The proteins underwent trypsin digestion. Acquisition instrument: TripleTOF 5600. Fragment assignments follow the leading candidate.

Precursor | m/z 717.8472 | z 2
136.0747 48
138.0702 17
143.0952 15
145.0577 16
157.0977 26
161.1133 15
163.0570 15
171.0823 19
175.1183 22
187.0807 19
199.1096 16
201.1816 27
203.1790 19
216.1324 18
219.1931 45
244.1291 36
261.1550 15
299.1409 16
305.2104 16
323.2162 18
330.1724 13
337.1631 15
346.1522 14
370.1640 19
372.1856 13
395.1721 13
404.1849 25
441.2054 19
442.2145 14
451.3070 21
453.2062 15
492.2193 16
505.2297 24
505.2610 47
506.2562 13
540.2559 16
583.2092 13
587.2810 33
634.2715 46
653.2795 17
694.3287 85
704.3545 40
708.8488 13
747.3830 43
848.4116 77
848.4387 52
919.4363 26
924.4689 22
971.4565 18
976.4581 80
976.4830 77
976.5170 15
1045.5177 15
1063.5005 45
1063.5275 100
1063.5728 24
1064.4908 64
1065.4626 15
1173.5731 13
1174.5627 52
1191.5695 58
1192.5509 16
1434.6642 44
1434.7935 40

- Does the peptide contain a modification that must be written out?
  None.

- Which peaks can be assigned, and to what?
  175.1183 = y(1), 216.1324 = a(3), 244.1291 = b(3), 372.1856 = b(4), 404.1849 = y(4), 441.2054 = b(5)-H2O, 505.2297 = y(5), 587.2810 = b(7), 634.2715 = y(6), 708.8488 = precursor-H2O++, 848.4116 = y(8), 919.4363 = y(9), 976.4581 = y(10), 1063.5005 = y(11), 1191.5695 = y(12)

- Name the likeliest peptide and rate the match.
  SGVQSGATLETGGDR - secure